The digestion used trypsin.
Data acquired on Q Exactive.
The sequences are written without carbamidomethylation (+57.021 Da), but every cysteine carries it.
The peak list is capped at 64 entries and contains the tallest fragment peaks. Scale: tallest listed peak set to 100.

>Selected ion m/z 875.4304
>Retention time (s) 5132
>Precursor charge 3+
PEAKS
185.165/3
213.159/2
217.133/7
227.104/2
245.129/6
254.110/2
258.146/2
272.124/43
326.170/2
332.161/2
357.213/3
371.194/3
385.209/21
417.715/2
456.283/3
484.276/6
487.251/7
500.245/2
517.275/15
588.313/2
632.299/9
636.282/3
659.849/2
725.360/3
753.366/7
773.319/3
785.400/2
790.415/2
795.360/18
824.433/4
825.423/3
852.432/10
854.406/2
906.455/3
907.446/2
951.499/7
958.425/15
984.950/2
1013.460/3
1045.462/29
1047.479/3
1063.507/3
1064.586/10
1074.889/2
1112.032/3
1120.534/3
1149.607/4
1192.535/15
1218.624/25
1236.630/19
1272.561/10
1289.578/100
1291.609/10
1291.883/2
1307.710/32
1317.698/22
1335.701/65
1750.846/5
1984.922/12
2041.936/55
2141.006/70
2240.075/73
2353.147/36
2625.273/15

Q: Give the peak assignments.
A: 517.275 = y4, 632.299 = y5 +D, 795.360 = y6 +Y, 958.425 = y7 +Y, 1045.462 = y8 +S, 1192.535 = y9 +F, 1289.578 = y10 +P, 1984.922 = y16, 2041.936 = y17 +G, 2141.006 = y18 +V, 2240.075 = y19 +V, 1120.534 = y19^2, 2353.147 = y20 +I, 272.124 = b3 +N(deam)GV, 385.209 = b4 +I, 484.276 = b5 +V, 1149.607 = b11, 1236.630 = b12 +S, 1335.701 = b13 +V, 790.415 = b15^2 +PF, 258.146 = y2-NH3, 500.245 = y4-NH3, 1272.561 = y10-NH3, 636.282 = y10-H2O^2, 1112.032 = y19-NH3^2, 254.110 = b3-H2O, 1218.624 = b12-H2O, 1317.698 = b13-H2O, 659.849 = b13-NH3^2, 825.423 = b16-NH3^2, 906.455 = b17-H2O^2, 357.213 = a4, 456.283 = a5, 1307.710 = a13, 185.165 = int. VI-CO, 213.159 = int. VI, 217.133 = int. PF-CO, 245.129 = int. PF, 332.161 = int. PFS, 371.194 = int. SSVP, 773.319 = int. PFSYYD

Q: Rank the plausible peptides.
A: N(deam)GVIVVGHRESSVPFSYYDNQQK
Confidence: 0.95

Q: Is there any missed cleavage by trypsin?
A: 1 found, after R9.